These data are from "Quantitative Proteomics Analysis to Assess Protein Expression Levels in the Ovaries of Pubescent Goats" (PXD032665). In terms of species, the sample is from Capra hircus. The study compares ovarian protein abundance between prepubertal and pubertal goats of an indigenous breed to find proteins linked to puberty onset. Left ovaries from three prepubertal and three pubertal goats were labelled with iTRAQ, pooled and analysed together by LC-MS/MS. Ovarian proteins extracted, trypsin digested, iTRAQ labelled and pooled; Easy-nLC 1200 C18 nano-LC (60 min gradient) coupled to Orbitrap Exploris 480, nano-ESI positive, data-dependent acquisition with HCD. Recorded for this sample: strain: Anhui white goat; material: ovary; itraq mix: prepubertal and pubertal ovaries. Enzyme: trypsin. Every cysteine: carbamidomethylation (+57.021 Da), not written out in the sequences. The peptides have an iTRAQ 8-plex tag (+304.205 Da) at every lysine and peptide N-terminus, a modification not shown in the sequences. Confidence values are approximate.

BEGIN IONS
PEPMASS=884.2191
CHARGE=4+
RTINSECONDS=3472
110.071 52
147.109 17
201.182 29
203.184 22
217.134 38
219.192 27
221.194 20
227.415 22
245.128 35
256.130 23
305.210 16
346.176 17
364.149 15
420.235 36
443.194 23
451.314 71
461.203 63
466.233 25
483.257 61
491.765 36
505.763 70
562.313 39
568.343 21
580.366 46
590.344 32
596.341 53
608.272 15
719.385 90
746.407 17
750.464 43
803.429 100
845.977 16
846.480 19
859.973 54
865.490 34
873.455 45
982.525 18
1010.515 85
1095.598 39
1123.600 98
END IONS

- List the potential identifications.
  DGIEPGHIPGTINIPFTDFLTEDGLEK
Assignment confidence: very high, 99%
Also possible: none found

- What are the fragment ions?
  b13^2 (803.429); b8 (1123.600); b4 (719.385); b7 (1010.515); y1 (451.314); b7^2 (505.763); int. PFTD (461.203); int. PGTIN (483.257); b14^2 (859.973); int. PGTINI (596.341); immonium H (110.071); y2 (580.366); b6 (873.455); y4 (750.464); int. PF-CO (217.134); b1 (420.235); int. PF (245.128); y5 (865.490); b3 (590.344); int. PGT (256.130); a7 (982.525); b12^2 (746.407); int. PFT (346.176); tag ion (305.210); int. PFTDF (608.272); int. FTD (364.149)

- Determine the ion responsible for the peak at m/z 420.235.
  Peak m/z 420.235 -> b1: the first residue (D), charge 1+.

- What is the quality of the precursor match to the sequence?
  theoretical_mz=884.2210; error=-2.2 ppm.

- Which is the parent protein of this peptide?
  Sulfurtransferase (A0A8C2NA66), residues 587 to 613 (shared; other genes: 2).

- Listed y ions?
  y1, y2, y4 and y5.